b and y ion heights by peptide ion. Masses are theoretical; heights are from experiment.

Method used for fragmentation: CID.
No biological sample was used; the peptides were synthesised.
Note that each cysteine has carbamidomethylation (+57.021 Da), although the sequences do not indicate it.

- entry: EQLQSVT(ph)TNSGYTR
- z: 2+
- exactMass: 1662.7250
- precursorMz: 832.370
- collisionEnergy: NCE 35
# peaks
258.108 [40] "b(2)"
276.167 [200] "y(2)"
371.193 [40] "b(3)"
439.230 [170] "y(3)"
496.251 [290] "y(4)"
499.251 [90] "b(4)"
539.732 [140] "y(9)++"
583.283 [340] "y(5)"
586.283 [90] "b(5)"
647.277 [210] "y(11)++"
685.352 [160] "b(6)"
697.326 [250] "y(6)"
703.819 [340] "y(12)++"
767.849 [20] "y(13)++"
798.374 [10] "y(7)"
967.413 [10] "b(8)"
979.388 [1000] "y(8)"
1078.456 [230] "y(9)"
1081.456 [20] "b(9)"
1165.489 [930] "y(10)"
1168.488 [20] "b(10)"
1225.510 [20] "b(11)"
1293.547 [10] "y(11)"
1388.573 [70] "b(12)"
1406.631 [40] "y(12)"
1489.621 [20] "b(13)"

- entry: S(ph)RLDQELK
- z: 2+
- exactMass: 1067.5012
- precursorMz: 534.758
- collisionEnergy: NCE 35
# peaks
259.153 [30] "y(4)++"
260.197 [1000] "y(2)"
276.613 [100] "b(4)++"
316.666 [20] "y(5)++"
324.107 [50] "b(2)"
340.642 [20] "b(5)++"
373.208 [30] "y(6)++"
389.239 [100] "y(3)"
405.163 [40] "b(6)++"
437.191 [70] "b(3)"
451.259 [380] "y(7)++"
461.705 [70] "b(7)++"
517.298 [970] "y(4)"
552.218 [230] "b(4)"
632.325 [70] "y(5)"
680.276 [50] "b(5)"
745.409 [120] "y(6)"
809.319 [490] "b(6)"
922.403 [170] "b(7)"

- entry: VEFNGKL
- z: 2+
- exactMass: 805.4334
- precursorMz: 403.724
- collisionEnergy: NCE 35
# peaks
132.102 [30] "y(1)"
229.118 [470] "b(2)"
289.668 [10] "y(5)++"
317.218 [40] "y(3)"
338.177 [30] "b(6)++"
376.187 [40] "b(3)"
431.261 [70] "y(4)"
490.230 [20] "b(4)"
547.251 [20] "b(5)"
578.330 [1000] "y(5)"
675.346 [60] "b(6)"
707.372 [90] "y(6)"

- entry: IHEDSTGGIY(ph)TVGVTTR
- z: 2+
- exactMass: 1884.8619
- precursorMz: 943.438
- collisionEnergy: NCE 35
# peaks
377.214 [350] "y(3)"
380.193 [190] "b(3)"
399.175 [30] "b(8)++"
455.717 [10] "b(9)++"
476.283 [100] "y(4)"
495.220 [290] "b(4)"
533.304 [670] "y(5)"
545.271 [30] "y(9)++"
573.781 [10] "y(10)++"
577.232 [10] "b(10)++"
582.252 [90] "b(5)"
602.292 [20] "y(11)++"
632.373 [160] "y(6)"
683.299 [270] "b(6)"
696.332 [40] "y(13)++"
705.800 [50] "b(13)++"
733.420 [380] "y(7)"
740.321 [220] "b(7)"
753.845 [20] "y(14)++"
755.335 [30] "b(14)++"
797.342 [160] "b(8)"
805.859 [20] "b(15)++"
818.367 [60] "y(15)++"
856.382 [30] "b(16)++"
886.896 [880] "y(16)++"
910.427 [800] "b(9)"
976.450 [790] "y(8)"
1089.534 [190] "y(9)"
1146.555 [590] "y(10)"
1153.456 [220] "b(10)"
1203.577 [1000] "y(11)"
1254.504 [90] "b(11)"
1304.625 [390] "y(12)"
1353.572 [450] "b(12)"
1391.657 [570] "y(13)"
1410.594 [60] "b(13)"
1506.684 [340] "y(14)"
1509.662 [530] "b(14)"
1610.710 [20] "b(15)"
1635.726 [340] "y(15)"
1711.757 [40] "b(16)"

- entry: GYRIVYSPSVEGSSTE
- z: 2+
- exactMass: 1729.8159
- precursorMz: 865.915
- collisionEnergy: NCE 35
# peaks
249.108 [10] "y(2)"
336.140 [20] "y(3)"
377.193 [90] "b(3)"
423.172 [20] "y(4)"
480.194 [70] "y(5)"
490.277 [100] "b(4)"
561.801 [80] "b(10)++"
589.346 [370] "b(5)"
609.236 [240] "y(6)"
626.322 [140] "b(11)++"
654.833 [40] "b(12)++"
698.349 [130] "b(13)++"
708.305 [80] "y(7)"
741.865 [100] "b(14)++"
752.409 [1000] "b(6)"
755.873 [50] "y(14)++"
792.389 [600] "b(15)++"
795.337 [30] "y(8)"
837.404 [50] "y(15)++"
839.441 [980] "b(7)"
892.389 [710] "y(9)"
936.494 [50] "b(8)"
979.421 [780] "y(10)"
1023.526 [90] "b(9)"
1122.594 [590] "b(10)"
1142.485 [370] "y(11)"
1241.553 [80] "y(12)"
1251.637 [320] "b(11)"
1308.658 [90] "b(12)"
1354.637 [60] "y(13)"
1395.690 [150] "b(13)"
1482.722 [90] "b(14)"